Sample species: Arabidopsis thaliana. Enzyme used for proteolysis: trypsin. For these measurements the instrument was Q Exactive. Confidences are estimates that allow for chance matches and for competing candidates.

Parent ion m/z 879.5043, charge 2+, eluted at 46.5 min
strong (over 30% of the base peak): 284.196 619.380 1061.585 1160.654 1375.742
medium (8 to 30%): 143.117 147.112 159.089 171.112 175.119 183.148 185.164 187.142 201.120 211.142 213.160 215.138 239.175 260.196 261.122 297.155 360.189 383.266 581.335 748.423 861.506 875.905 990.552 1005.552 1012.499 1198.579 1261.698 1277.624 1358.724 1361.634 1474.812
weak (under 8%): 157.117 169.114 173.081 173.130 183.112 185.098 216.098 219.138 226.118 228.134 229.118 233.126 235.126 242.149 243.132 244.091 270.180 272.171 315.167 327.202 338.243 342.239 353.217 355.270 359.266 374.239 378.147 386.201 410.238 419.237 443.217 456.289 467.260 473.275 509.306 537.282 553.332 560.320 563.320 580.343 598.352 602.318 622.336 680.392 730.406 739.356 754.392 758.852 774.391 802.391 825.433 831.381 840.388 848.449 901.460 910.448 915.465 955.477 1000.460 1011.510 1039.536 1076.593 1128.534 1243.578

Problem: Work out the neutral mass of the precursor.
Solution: 1756.994 Da [(m/z − 1.00728) × 2].

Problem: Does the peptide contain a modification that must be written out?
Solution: Modifications to report: none.

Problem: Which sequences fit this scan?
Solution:
* GILVNTVAELEPYVLK - near certain, 99%

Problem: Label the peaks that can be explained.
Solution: 143.117 is a2; 147.112 is y1; 171.112 is b2; 185.164 is int. LV-CO; 213.160 is int. LV; 215.138 is int. EL-CO; 216.098 is int. NT; 233.126 is int. PY-CO; 243.132 is int. EL; 260.196 is y2; 261.122 is int. PY; 284.196 is b3; 297.155 is int. VNT-H2O; 315.167 is int. VNT; 327.202 is int. LVN; 342.239 is y3-NH3; 355.270 is a4; 359.266 is y3; 360.189 is int. PYV; 383.266 is b4; 386.201 is int. NTVA; 473.275 is int. PYVL; 580.343 is b6-H2O; 598.352 is b6; 619.380 is y5; 680.392 is b7-NH3; 730.406 is y6-H2O; 748.423 is y6; 861.506 is y7; 990.552 is y8; 1061.585 is y9; 1160.654 is y10; 1261.698 is y11; 1358.724 is y12-NH3; 1375.742 is y12; 1474.812 is y13

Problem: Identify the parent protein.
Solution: UDP-glycosyltransferase 71B7 (UGT71B7, Q9LSY5), residues 216 to 231 (shared; other genes: 2).

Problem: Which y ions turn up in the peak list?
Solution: y1, y2, y3, y5, y6, y7, y8, y9, y10, y11, y12 and y13.

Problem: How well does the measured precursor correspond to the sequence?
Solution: Compared with the calculated m/z (879.5060), the error amounts to -2.0 ppm.

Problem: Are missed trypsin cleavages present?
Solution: Zero.